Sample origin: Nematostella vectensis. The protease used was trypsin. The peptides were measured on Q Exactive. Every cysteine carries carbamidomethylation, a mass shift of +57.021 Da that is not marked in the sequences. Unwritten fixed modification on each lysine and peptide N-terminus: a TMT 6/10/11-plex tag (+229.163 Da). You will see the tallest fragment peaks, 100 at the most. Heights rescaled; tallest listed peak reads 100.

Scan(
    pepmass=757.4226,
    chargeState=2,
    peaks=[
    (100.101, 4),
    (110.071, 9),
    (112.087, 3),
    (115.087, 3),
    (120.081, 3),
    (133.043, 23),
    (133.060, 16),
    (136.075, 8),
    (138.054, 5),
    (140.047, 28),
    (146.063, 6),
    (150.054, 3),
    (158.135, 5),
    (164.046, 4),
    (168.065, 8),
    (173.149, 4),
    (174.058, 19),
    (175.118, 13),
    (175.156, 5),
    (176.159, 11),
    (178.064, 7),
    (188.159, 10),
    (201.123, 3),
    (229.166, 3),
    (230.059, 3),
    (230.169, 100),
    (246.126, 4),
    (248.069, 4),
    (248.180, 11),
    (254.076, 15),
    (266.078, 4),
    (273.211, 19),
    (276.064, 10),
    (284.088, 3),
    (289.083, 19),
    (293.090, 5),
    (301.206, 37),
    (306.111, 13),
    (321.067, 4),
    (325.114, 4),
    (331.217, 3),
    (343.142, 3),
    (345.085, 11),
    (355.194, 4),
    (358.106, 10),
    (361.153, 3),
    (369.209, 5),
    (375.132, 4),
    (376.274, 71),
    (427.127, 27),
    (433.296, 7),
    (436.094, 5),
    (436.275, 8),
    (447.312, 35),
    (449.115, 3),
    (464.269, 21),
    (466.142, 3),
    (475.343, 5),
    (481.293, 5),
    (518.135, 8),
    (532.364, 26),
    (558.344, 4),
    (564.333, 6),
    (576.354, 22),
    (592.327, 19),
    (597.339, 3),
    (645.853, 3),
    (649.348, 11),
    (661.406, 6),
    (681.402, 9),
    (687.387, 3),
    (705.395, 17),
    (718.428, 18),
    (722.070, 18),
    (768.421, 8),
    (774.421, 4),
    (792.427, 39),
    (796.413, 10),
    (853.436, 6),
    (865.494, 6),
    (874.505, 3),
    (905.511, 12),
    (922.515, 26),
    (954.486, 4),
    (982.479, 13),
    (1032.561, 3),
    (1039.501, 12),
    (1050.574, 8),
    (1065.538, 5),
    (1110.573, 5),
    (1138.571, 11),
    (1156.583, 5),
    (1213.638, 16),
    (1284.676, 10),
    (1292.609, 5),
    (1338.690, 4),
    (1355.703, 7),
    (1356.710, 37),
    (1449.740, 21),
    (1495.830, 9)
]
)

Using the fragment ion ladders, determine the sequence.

The 2+ precursor at m/z 757.4226 corresponds to a neutral mass of 1512.831 Da.

The y series goes from the C-terminus, and its starting value is water plus a proton (19.018):
y1 376.274: +357.256 = K(+229.16)
y2 475.343: +99.069 = V
y3 532.364: +57.021 = G
y4 661.406: +129.042 = E
y5 718.428: +57.022 = G
y6 865.494: +147.066 = F
y7 922.515: +57.021 = G
y8 1050.574: +128.059 = Q
y9 1213.638: +163.064 = Y
From the last y ion up to MH+: 300.20 = A with the terminal +229.16

In the b series, reading runs from the N-terminus and begins at a proton (1.007):
b1 301.206: +300.199 = A with the terminal +229.16
b2 464.269: +163.063 = Y
b3 592.327: +128.058 = Q
b4 649.348: +57.021 = G
b5 796.413: +147.065 = F
b6 853.436: +57.023 = G
b7 982.479: +129.043 = E
b8 1039.501: +57.022 = G
b9 1138.571: +99.070 = V
Taking water and the last b ion from MH+ leaves 357.26 = K(+229.16)

Peptide match AYQGFGEGVK; calc. mass 1512.834 Da.

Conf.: confident, 99%
Assignments:
230.169 → cleaved tag
376.274 → y1
301.206 → b1
922.515 → y7
532.364 → y3
464.269 → b2
273.211 → a1
592.327 → b3
718.428 → y5
1213.638 → y9
982.479 → b7
1039.501 → b8
649.348 → b4
1138.571 → b9
796.413 → b5
768.421 → a5
1050.574 → y8
436.275 → a2
136.075 → imm(Y)
564.333 → a3
661.406 → y4
865.494 → y6
853.436 → b6
475.343 → y2
1110.573 → a9
954.486 → a7
120.081 → imm(F)
1032.561 → y8-H2O